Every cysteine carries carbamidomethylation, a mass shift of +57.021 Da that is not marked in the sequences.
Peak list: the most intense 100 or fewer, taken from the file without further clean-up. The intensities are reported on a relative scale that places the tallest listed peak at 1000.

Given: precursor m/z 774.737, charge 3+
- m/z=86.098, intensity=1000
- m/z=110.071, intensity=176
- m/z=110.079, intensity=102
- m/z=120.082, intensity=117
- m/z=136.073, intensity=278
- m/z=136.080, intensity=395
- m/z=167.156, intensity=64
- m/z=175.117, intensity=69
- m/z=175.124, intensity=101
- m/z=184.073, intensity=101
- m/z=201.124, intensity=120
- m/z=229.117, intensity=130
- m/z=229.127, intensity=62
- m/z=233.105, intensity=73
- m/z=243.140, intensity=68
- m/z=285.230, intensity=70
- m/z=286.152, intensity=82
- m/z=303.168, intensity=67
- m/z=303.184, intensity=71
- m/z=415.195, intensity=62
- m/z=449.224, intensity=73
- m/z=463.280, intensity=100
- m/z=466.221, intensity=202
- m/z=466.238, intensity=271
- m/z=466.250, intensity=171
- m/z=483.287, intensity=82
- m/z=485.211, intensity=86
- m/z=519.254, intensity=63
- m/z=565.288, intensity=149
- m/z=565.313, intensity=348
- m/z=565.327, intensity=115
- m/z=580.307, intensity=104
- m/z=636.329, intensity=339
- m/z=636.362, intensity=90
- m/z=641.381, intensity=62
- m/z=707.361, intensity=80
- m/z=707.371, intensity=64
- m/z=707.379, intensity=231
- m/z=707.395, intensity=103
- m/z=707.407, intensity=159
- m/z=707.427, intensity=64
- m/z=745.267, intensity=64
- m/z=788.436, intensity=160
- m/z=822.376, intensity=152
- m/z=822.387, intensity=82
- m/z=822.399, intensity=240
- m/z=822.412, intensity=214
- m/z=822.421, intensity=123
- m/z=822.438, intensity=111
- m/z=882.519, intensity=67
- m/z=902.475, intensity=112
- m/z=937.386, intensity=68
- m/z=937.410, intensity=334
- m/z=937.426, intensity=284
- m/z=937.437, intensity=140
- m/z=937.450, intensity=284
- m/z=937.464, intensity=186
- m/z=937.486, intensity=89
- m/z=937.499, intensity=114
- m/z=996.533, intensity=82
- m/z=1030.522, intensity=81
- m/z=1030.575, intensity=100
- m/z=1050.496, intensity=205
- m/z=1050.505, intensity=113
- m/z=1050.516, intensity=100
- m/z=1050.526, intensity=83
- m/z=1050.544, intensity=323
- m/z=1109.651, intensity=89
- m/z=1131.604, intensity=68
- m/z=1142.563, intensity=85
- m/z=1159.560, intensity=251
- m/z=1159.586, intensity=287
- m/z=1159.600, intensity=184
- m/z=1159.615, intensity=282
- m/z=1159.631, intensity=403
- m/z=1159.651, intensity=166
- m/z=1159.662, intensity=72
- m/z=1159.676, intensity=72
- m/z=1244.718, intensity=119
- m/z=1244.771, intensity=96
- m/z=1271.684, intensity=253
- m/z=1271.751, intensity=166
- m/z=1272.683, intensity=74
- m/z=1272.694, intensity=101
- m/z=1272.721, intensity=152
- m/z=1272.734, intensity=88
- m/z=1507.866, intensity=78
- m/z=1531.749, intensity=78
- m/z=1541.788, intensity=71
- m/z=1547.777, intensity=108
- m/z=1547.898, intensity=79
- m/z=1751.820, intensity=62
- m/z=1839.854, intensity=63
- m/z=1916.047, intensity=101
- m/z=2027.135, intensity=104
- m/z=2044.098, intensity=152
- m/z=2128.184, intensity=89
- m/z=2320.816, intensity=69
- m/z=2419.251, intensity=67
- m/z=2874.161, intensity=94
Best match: YNQLLRIEEILDDAAVYAGR
Match probability: 0.99
Molecular formula: C103H164N28O33; Theoretical neutral mass: 2321.2016 Da; Matched intensity: 25%; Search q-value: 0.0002; Source protein: Enolase (eno, A0A423V6L4); Location: 399-418; Precursor neutral mass: 2321.189 Da
Fragment annotation:
175.117,y1
466.238,y4
565.313,y5
707.379,y7
822.412,y8
937.437,y9
1050.526,y10
902.475,y16^2
519.254,b4
788.436,b6
1030.575,b8
1159.615,b9
580.307,b9^2
286.152,y3-NH3
1142.563,b9-NH3
86.098,imm(L/I)
136.073,imm(Y)

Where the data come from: organism=Streptomyces globisporus. Sample details: material: mycelium; setting: rhizosphere isolate of wild medicinal plants; medium: ISP-4 broth; time: 3 days growth; extract: intracellular proteins, tryptic digest. Digested with trypsin. The mass spectrometer was TripleTOF 5600.